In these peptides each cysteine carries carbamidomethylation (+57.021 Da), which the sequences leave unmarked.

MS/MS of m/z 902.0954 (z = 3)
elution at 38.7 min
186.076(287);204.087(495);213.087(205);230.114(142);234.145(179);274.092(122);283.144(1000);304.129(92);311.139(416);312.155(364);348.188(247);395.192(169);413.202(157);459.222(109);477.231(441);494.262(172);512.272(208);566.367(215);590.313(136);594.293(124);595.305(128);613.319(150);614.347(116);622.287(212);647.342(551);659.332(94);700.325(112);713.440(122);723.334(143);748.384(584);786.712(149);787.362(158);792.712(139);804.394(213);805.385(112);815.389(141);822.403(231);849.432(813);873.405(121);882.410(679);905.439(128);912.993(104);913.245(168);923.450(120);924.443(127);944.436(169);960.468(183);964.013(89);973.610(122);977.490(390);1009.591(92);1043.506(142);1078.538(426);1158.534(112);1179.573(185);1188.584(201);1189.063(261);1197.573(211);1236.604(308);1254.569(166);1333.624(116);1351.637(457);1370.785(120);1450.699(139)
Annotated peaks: {"y2": 234.15, "y3": 348.19, "y4": 477.23, "y5": 590.31, "y6": 647.34, "y7": 748.38, "y8": 849.43, "y9": 977.49, "y10": 1078.54, "y12": 1236.60, "y13": 1351.64, "y14": 1450.70, "y22++": 1197.57, "b2": 311.14, "b5": 622.29, "b6": 723.33, "b7": 822.40, "b8": 923.45, "b10": 1254.57, "y4-H2O": 459.22, "y4-H2O++": 230.11, "y9-NH3": 960.47, "y13-H2O": 1333.62, "y16-H2O++": 882.41, "y22-NH3++": 1189.06, "b7-H2O": 804.39, "b8-H2O": 905.44, "a2": 283.14, "a5": 594.29, "internal PD": 213.09, "internal TW(ox)": 304.13, "internal PDV": 312.16, "internal PDVT": 413.20, "internal PDVTV": 512.27, "internal PDVTVT": 613.32}
Likeliest peptide: YFPDVTVTW(ox)EVDGTTQTTGIENSK
Est. probability: 75%
Neutral mass: 2703.264 Da

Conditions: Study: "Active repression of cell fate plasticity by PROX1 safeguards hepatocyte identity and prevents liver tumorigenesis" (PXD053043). Organism of origin: Mus musculus. Sample details: strain: C57BL/6N; extract: nuclear lysate immunoprecipitation. Protease used: trypsin. The instrument in this experiment was Orbitrap Exploris 480; ions were fragmented by HCD.